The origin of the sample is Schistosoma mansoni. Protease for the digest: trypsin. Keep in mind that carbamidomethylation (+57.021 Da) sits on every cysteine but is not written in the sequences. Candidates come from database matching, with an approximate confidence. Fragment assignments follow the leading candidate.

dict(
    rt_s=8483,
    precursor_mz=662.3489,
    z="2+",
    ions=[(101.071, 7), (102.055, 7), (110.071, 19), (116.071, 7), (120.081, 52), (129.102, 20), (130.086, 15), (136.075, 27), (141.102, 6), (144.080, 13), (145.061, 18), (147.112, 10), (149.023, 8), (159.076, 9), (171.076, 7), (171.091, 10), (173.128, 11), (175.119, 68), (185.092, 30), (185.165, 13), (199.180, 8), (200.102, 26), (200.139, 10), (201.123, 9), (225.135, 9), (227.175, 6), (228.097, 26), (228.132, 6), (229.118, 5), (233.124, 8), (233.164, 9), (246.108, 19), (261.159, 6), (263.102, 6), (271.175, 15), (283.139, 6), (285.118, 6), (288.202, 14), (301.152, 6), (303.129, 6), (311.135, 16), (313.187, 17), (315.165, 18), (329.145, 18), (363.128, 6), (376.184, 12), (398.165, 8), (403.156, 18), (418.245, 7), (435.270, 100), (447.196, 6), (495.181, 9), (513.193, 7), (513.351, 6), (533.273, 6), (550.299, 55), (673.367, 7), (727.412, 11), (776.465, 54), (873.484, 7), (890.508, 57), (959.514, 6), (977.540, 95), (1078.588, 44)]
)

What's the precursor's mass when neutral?
1322.683 Da, calculated as (m/z − 1.00728) × 2.

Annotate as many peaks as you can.
120.081 is immonium F; 145.061 is b2+; 159.076 is internal GT; 175.119 is y1+; 199.180 is internal IL-CO; 200.139 is internal NI-CO; 201.123 is internal LD-CO; 227.175 is internal IL; 228.097 is b3-H2O+; 228.132 is internal NI; 229.118 is internal LD; 233.164 is internal FL-CO; 246.108 is b3+; 261.159 is internal FL; 263.102 is internal DF; 271.175 is y2-NH3+; 285.118 is internal TSN-H2O; 288.202 is y2+; 303.129 is internal TSN; 315.165 is internal SNI; 329.145 is b4-H2O+; 376.184 is internal LDF; 418.245 is y3-NH3+; 435.270 is y3+; 533.273 is y4-NH3+; 550.299 is y4+; 776.465 is y6+; 873.484 is y7-NH3+; 890.508 is y7+; 977.540 is y8+; 1078.588 is y9+

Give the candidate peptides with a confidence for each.
SGTTSNILDFLR (99%)

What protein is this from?
Synaptogyrin (G4VMD6), residues 12 to 23.

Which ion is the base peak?
m/z 435.270 = y3+; the last 3 residues (FLR), charge 1+.

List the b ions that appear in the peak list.
b2 and b3.

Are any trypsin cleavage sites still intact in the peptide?
Count: 0.